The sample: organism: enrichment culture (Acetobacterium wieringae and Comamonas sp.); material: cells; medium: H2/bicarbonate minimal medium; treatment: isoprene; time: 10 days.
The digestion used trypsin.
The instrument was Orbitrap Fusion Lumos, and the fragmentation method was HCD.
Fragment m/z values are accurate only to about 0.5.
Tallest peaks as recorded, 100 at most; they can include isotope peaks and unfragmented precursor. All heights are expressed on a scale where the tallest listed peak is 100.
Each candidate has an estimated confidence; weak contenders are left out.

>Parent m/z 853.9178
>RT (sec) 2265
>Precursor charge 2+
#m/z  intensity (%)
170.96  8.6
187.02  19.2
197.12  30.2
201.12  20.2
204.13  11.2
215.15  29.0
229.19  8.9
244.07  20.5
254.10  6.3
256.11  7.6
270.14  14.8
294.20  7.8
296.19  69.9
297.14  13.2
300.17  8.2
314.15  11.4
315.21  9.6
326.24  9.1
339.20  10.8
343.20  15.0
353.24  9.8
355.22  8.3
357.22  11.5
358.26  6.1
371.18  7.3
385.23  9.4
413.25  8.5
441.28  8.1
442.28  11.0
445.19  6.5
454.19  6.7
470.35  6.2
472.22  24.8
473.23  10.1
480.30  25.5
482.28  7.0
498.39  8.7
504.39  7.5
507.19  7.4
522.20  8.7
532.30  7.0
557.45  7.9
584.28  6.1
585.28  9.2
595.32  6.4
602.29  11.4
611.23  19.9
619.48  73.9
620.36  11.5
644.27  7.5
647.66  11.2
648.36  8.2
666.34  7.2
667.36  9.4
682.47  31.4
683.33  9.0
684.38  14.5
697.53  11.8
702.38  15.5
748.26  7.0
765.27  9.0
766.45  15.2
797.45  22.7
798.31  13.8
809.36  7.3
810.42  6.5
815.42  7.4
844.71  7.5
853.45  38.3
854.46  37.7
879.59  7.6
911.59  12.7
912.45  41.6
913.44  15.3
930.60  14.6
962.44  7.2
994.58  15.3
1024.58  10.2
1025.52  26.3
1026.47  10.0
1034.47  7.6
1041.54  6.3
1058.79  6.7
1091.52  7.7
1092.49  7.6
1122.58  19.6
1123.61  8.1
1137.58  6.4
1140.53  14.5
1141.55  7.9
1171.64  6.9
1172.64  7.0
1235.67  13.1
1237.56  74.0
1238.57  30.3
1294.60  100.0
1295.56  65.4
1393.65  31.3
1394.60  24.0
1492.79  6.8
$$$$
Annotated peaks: 197.12 b2-H2O, 204.13 y2, 215.15 b2, 296.19 b3-H2O, 314.15 b3, 385.23 a4, 413.25 b4, 442.28 a5, 470.35 b5, 480.30 y4, 611.23 y5, 619.48 y11 2+, 682.47 b7 or y6, 697.53 y13 2+, 797.45 y7 or y15 2+, 912.45 y8, 913.44 y8 iso1, 1025.52 y9 or b10, 1140.53 y10, 1141.55 y10 iso1, 1237.56 y11, 1238.57 y11 iso1, 1294.60 y12, 1295.56 y12 iso1, 1393.65 y13, 1394.60 y13 iso1, 1492.79 y14
Suggested sequence: ITVVGPDIDDAMFEGK
Certainty: confident
Molecular formula: C75H119N17O26S
Precursor error: -1.3 ppm
Explained intensity: 51%
Cleavages seen: 9 of 15
Residues the ladder does not order: I1-T2, D7-I8, D9-A11, F13-E14, G15-K16